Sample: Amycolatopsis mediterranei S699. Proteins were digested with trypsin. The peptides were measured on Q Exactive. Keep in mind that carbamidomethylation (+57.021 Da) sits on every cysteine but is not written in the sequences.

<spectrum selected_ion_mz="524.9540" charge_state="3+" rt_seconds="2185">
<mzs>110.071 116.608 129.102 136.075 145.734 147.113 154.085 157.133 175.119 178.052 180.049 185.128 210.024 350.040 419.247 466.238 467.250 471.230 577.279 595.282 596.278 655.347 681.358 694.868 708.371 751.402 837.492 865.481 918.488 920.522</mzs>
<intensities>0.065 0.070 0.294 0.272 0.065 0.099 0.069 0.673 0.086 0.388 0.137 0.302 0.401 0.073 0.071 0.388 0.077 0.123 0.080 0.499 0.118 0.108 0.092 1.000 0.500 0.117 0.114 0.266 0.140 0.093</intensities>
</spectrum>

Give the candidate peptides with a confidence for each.
ALAQRDPLIEYQR
Conf.: 0.99

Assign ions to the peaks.
694.868 [y11^2], 157.133 [a2], 708.371 [y5], 595.282 [y4], 466.238 [y3], 185.128 [b2], 136.075 [Y immonium], 865.481 [b8], 918.488 [y7], 471.230 [internal-AQRD], 751.402 [y12^2], 837.492 [a8], 655.347 [b6], 175.119 [y1], 577.279 [y4-H2O]

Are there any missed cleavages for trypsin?
1 skipped, after R5.

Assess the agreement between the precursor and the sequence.
The theoretical value, m/z 524.9546, yields a relative error of -1.2 ppm.